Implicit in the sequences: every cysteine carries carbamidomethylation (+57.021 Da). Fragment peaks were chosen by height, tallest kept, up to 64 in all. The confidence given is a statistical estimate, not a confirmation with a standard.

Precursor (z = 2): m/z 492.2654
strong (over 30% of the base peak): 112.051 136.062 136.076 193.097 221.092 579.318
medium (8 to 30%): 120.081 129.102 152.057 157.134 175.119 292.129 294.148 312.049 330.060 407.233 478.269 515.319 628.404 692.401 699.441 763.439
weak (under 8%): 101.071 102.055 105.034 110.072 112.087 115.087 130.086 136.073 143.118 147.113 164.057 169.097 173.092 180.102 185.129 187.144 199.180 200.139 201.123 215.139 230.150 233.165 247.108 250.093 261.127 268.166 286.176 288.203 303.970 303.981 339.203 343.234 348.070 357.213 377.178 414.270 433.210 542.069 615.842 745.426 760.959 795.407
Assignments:
- 147.11: y1
- 294.15: y2
- 407.23: y3
- 478.27: y4
- 579.32: y5
- 692.40: y6
- 763.44: y7
- 221.09: b2
- 292.13: b3
- 129.10: y1-H2O
- 130.09: y1-NH3
- 230.15: y2-CH4SO
- 343.23: y3-CH4SO
- 414.27: y4-CH4SO
- 515.32: y5-CH4SO
- 628.40: y6-CH4SO
- 699.44: y7-CH4SO
- 745.43: y7-H2O
- 193.10: a2
- 157.13: int. AL-CO
- 173.09: int. TA
- 185.13: int. AL
- 187.14: int. LT-CO
- 215.14: int. LT
- 261.13: int. IM[+15.9949]
- 268.17: int. ALT-H2O
- 286.18: int. ALT
- 357.21: int. ALTA
- 433.21: int. TAIM[+15.9949]
- 136.08: imm. Y
Possible identities:
1. GYALTAIM[+15.9949]K - 95%
PTMs: oxidation on M8; Mass error: +0.5 ppm; Matched intensity: 62%; Bonds covered: 7 of 8; Neutral mass: 982.516 Da

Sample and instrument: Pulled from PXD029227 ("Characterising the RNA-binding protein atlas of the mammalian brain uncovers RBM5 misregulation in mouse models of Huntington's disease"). The sample is from Mus musculus. Brain hemispheres were dissociated to single cells, UV254-cross-linked or not, lysed in GndHCl and LysC-digested. Lysates were pre-cleared with empty beads (some samples), pulled down with oligo(dT), RNase-treated and trypsin-digested. Peptides were desalted on SCX/C18 StageTips and run by nanoLC-MS/MS on a Q Exactive HF with HCD DDA top12. The sample: material: brain hemisphere dissociated cells; genotype: wild type (R6/2 littermate); treatment: not cross-linked; extract: oligo(dT) pull-down of RNA-bound peptides; method: Q Exactive HF, C18 nanoLC, DDA. Peptides were generated by digestion with trypsin. Fragmentation method: HCD.